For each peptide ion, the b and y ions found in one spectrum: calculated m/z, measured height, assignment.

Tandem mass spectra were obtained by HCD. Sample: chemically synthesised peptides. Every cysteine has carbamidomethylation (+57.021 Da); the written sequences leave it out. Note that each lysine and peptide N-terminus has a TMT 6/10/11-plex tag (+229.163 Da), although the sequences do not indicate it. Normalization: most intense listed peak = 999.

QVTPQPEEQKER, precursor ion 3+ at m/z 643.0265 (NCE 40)
175.119 985 y1
304.162 127 y2
358.229 830 b1
395.243 127 y4^2
457.297 619 b2
459.764 211 y5^2
558.345 999 b3
572.812 211 y7^2
685.367 338 y9^2
735.891 155 y10^2
783.456 253 b5
785.425 127 y11^2
789.478 127 y4
876.980 141 b11^2
918.521 141 y5
1144.616 535 y7
1369.727 352 y9

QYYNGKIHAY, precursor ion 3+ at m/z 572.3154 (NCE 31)
182.081 150 y1
253.118 50 y2
358.229 40 b1
390.177 120 y3
459.274 20 y6^2
503.261 30 y4
521.292 100 b2
606.843 729 b6^2
663.385 999 b7^2
684.355 50 b3
731.914 90 b8^2
798.398 40 b4
855.420 20 b5
917.541 30 y6

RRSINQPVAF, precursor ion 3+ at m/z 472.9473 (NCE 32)
166.086 380 y1
237.123 130 y2
428.769 60 b5^2
492.799 999 b6^2
541.325 200 b7^2
590.859 599 b8^2
626.378 400 b9^2

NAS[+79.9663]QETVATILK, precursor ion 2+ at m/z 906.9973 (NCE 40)
344.213 649 b1
376.276 999 y1
415.250 280 b2
489.360 480 y2
602.444 170 y3
703.492 210 y4
774.529 190 y5
873.597 100 y6
974.645 70 y7
1103.687 30 y8

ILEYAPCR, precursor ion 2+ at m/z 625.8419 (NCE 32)
175.119 470 y1
343.254 769 b1
432.202 220 y3
456.338 290 b2
503.239 160 y4
585.381 599 b3
666.303 589 y5
748.444 579 b4
795.345 370 y6
819.481 999 b5
908.429 999 y7
1076.565 200 b7

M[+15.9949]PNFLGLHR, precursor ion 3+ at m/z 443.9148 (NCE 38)
156.593 50 y2^2
175.119 440 y1
213.135 30 y3^2
241.645 40 y4^2
298.187 30 y5^2
312.178 170 y2
377.206 749 b1
425.262 80 y3
482.283 999 y4
588.301 240 b3
595.367 220 y5
735.370 90 b4
742.436 50 y6

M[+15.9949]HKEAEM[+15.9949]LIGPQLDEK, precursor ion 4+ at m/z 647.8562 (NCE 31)
376.276 400 y1
400.886 100 b6^3
449.898 466 b7^3
479.774 333 y6^2
487.593 166 b8^3
500.786 33 b4^2
505.318 533 y2
508.285 100 y7^2
544.295 67 b10^3
600.826 133 b6^2
620.345 999 y3
674.344 433 b7^2
730.886 599 b8^2
733.429 566 y4
787.428 599 b9^2
815.938 433 b10^2
861.488 100 y5
928.494 133 b12^2
958.541 133 y6
1015.562 266 y7

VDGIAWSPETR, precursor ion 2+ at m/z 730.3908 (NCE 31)
175.119 270 y1
276.167 999 y2
329.239 290 b1
444.266 699 b2
501.287 130 b3
502.262 110 y4
589.294 170 y5
614.371 350 b4
685.408 579 b5
775.373 140 y6
846.410 330 y7
871.488 330 b6
958.520 470 b7
959.495 130 y8
1016.516 859 y9
1131.543 440 y10
1184.615 569 b9
1285.663 170 b10